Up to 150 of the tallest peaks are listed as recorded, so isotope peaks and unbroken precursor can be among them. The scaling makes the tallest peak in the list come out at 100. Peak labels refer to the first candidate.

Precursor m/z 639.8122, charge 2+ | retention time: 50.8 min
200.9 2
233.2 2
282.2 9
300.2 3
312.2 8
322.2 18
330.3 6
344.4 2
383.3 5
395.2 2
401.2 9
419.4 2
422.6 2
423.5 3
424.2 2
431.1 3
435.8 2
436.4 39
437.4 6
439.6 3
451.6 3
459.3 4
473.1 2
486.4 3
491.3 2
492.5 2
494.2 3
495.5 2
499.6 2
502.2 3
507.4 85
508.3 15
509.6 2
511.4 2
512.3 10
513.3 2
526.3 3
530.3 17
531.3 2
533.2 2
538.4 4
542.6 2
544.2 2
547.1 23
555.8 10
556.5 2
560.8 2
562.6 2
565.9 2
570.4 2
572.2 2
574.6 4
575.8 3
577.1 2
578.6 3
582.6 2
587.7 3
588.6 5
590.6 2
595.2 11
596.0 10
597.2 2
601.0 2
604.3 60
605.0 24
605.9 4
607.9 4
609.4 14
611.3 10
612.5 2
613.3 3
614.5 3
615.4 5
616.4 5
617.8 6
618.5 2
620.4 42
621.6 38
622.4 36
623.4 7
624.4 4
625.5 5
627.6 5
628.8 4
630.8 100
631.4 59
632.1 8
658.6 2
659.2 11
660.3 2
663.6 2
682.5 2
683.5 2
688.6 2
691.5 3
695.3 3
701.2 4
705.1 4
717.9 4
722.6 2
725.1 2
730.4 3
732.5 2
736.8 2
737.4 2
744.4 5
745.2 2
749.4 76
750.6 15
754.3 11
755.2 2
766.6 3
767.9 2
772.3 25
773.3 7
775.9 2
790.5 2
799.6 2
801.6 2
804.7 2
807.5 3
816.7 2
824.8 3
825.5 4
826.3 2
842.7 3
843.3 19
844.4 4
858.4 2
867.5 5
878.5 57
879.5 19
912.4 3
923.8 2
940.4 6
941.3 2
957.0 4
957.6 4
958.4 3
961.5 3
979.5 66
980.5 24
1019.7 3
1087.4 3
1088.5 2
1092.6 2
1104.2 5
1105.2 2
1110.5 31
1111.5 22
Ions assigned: {"322.2": "y2", "436.4": "y3", "507.4": "y4", "620.4": "y5", "749.4": "y6", "878.5": "y7", "979.5": "y8", "1110.5": "y9", "555.8": "y9^2", "604.3": "y10^2", "300.2": "b3", "401.2": "b4", "530.3": "b5", "659.2": "b6", "772.3": "b7", "843.3": "b8", "961.5": "y8-H2O", "282.2": "b3-H2O", "383.3": "b4-H2O", "512.3": "b5-H2O", "754.3": "b7-H2O", "825.5": "b8-H2O", "940.4": "b9-NH3", "630.8": "precursor-H2O^2", "437.4": "y3 13C", "508.3": "y4 13C", "513.3": "b5-H2O 13C", "531.3": "b5 13C", "660.3": "b6 13C", "750.6": "y6 13C", "755.2": "b7-H2O 13C", "773.3": "b7 13C", "826.3": "b8-H2O 13C", "844.4": "b8 13C", "879.5": "y7 13C", "941.3": "b9-NH3 13C", "980.5": "y8 13C", "1111.5": "y9 13C"}
Interpretation: APMTEEIANFR
Posterior probability: 0.99
Precursor error: +1.9 ppm
Bonds covered: 9 of 10
Organism: Magallana gigas
Measured neutral mass: 1277.610 Da
Order not shown by the fragments: F10-R11

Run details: Sample organism: Magallana gigas. The sample: material: gill mitochondria. Protein digestion was performed with trypsin. MS/MS fragmentation: CID. Fragments were measured at unit resolution, so match them within 0.5 m/z.